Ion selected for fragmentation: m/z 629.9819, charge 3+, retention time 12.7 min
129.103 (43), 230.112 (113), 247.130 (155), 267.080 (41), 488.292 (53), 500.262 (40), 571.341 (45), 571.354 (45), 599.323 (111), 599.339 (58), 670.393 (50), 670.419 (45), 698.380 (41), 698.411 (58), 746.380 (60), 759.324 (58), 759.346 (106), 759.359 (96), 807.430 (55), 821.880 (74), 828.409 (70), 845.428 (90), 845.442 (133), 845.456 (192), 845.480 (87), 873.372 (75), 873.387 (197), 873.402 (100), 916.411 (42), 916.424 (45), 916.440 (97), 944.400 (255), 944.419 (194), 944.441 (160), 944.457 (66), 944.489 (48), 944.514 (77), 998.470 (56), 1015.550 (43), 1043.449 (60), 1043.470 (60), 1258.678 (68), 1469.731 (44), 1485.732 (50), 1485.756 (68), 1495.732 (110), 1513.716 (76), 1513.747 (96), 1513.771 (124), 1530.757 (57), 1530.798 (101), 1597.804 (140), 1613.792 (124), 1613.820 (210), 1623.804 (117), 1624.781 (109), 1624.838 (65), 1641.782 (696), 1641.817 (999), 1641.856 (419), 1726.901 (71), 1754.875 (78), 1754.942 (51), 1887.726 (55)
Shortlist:
  NPRFDENAVVRNTQID, almost certain
Modified residues: none
Molecular formula: C79H126N26O28
Monoisotopic mass: 1886.9235 Da
Error: +0.2 ppm
Intensity explained: 40%
Taxon: Homo sapiens
Precursor neutral mass: 1886.924 Da
Order not shown by the fragments: N1-E6, R11-T13
Fragment assignments:
y2 247.130
y6 746.380
y7 845.442
y8 944.514
y9 1015.550
b6 759.346
b7 873.387
b8 944.419
b9 1043.470
b13 1513.747
b14 1641.817
b15 1754.875
y7-NH3 828.409
b13-H2O 1495.732
b14-H2O 1623.804
b14-NH3 1624.781
a8 916.424
a13 1485.756
a14 1613.820
a15 1726.901

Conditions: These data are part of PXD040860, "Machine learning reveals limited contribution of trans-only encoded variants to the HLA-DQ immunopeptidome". The specimen is from Homo sapiens. The sample: run type: fraction series; strain: IHW09090; material: HLA-homozygous B lymphoblastoid cells; medium: RPMI with 15% fetal bovine serum and sodium pyruvate; extract: HLA-DQ-bound peptides (SPVL3 antibody affinity eluate); fraction: RP-HPLC fraction 19. These are peptides measured without any protease digest. Data acquired on TripleTOF 5600.